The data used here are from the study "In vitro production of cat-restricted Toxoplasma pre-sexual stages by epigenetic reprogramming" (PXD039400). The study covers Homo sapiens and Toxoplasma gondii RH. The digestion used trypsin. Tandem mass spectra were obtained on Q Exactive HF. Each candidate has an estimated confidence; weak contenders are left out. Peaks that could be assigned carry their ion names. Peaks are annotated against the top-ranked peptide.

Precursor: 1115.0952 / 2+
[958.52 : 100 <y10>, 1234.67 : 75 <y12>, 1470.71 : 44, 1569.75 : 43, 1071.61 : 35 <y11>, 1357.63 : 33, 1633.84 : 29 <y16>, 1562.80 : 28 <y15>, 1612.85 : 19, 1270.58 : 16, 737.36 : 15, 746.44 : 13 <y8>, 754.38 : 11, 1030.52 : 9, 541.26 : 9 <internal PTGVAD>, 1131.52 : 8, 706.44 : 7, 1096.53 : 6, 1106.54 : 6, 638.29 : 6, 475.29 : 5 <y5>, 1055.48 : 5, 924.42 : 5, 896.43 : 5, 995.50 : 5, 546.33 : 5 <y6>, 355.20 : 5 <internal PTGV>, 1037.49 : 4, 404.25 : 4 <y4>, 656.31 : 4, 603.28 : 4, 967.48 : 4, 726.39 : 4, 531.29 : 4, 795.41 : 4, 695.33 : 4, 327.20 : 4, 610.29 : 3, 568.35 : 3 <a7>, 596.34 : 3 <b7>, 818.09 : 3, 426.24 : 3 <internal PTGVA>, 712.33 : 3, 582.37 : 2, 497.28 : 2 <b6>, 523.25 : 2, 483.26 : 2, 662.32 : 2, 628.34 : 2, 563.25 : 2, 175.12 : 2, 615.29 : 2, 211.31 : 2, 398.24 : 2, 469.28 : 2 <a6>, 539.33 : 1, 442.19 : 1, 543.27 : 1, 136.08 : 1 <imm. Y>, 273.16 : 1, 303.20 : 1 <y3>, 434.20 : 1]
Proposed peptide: AGLPTGVADNVYLPDSLAATGVK (0.99)
Modifications: none
Theoretical neutral mass: 2228.1689 Da
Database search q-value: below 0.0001
Protein match: Sec23/Sec24 helical domain-containing protein (BN1205_067577, V4YX08)
Organism: Toxoplasma gondii
Order not shown by the fragments: A1-G6, D9-V11, P14-D15, S16-L17, G21-K23
Likely also present: DLYGNVVLSGGTTMYEGIGER (2+), giving y1 175.12, y5 531.29, b6 662.32, y9 1055.48, y12 1270.58